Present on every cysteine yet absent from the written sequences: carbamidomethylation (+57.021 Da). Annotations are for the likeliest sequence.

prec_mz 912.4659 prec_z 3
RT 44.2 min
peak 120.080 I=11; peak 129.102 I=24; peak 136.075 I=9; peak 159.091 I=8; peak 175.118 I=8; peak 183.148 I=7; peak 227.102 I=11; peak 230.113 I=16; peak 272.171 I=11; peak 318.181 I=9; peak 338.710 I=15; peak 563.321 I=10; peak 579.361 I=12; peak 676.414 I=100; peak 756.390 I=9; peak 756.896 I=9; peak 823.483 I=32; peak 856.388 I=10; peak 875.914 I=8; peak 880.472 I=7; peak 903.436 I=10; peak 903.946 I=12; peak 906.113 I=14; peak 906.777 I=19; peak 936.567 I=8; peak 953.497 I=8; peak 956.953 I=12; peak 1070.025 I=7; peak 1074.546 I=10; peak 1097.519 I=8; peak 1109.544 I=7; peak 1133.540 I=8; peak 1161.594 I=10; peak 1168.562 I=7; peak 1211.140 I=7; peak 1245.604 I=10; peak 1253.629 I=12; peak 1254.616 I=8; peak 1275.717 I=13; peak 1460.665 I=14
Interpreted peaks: y1 (175.118), y2 (272.171), y5 (579.361), y6 (676.414), y6++ (338.710), y7 (823.483), y8 (936.567), y12 (1275.717), y24++ (1253.629), b2 (230.113), b14 (1460.665), b19++ (956.953), F immonium (120.080), W immonium (159.091)
Sequence: TQWTTAAAAKADEDPGANLFPPPLPR (90%)
Mods: none; Theoretical neutral mass: 2734.3715 Da; Precursor error: +1.6 ppm; Bonds covered: 8 of 25; Neutral mass: 2734.376 Da

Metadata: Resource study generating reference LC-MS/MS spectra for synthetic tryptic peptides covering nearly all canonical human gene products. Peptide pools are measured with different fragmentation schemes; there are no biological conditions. Conditions of this sample: run type: standard. Peptides were fragmented with HCD. These are synthetic peptides, not a digest.